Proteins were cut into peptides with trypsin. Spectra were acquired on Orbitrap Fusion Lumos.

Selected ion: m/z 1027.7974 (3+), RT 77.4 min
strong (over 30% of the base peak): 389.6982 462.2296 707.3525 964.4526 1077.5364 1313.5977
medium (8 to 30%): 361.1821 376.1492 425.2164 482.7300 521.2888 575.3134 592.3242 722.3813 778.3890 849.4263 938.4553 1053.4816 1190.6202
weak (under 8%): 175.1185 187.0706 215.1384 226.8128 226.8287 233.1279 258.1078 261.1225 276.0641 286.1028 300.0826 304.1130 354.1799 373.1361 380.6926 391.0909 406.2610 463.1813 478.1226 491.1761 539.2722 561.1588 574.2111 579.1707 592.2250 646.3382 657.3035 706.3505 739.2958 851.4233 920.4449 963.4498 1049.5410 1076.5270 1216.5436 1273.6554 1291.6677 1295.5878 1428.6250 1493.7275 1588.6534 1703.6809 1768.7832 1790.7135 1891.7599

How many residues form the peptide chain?
Residue count: 25.

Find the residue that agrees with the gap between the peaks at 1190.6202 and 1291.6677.
Taking the difference yields 101.0475, in agreement with threonine (T), residue mass 101.0477.

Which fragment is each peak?
| m/z | ion |
|---|---|
| 175.12 | y1 +R |
| 361.18 | y3 +GE |
| 462.23 | y4 +T |
| 575.31 | y5 +I |
| 722.38 | y6 +F |
| 851.42 | y7 +E |
| 938.46 | y8 +S |
| 1053.48 | y9 +D |
| 1216.54 | y10 +Y |
| 1313.60 | y11 +P |
| 657.30 | y11++ |
| 1428.63 | y12 +D |
| 1588.65 | y13 +C(cam) |
| 1703.68 | y14 +D |
| 1790.71 | y15 +S |
| 1891.76 | y16 +T |
| 406.26 | b1 +(tmtpro)-T |
| 521.29 | b2 +D |
| 592.32 | b3 +A |
| 707.35 | b4 +D |
| 778.39 | b5 +A |
| 849.43 | b6 +A |
| 964.45 | b7 +D |
| 1077.54 | b8 +L |
| 1190.62 | b9 +I |
| 1291.67 | b10 +T |
| 1493.73 | b12 +SD |
| 1768.78 | b14 +C(cam)D |
| 920.44 | y8-H2O |
| 1295.59 | y11-H2O |
| 1273.66 | b10-H2O |
| 1049.54 | a8 |
| 187.07 | int(DA) |
| 215.14 | int(IT) |
| 233.13 | int(PY-CO) |
| 258.11 | int(ADA) |
| 261.12 | int(PY) |
| 276.06 | int(DC(cam)) |
| 286.10 | int(TSD-H2O) |
| 304.11 | int(TSD) |
| 373.14 | int(DADA) |
| 376.15 | int(DPY) |
| 391.09 | int(DC(cam)D) |
| 463.18 | int(PYDS) |
| 478.12 | int(SDC(cam)D) |
| 491.18 | int(DPYD) |
| 592.23 | int(PYDSE) |
| 739.30 | int(PYDSEF) |

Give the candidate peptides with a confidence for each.
(tmtpro)-TDADAADLITSDC(cam)DPYDSEFITGER
Est. probability: 0.99

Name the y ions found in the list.
y1, y3, y4, y5, y6, y7, y8, y9, y10, y11, y12, y13, y14, y15 and y16.

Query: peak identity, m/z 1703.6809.
For m/z 1703.6809, the assignment is y14: the last 14 residues (DCDPYDSEFITGER), charge 1+.

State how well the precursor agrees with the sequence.
Using the theoretical m/z of 1027.7982, one obtains an error of -0.8 ppm.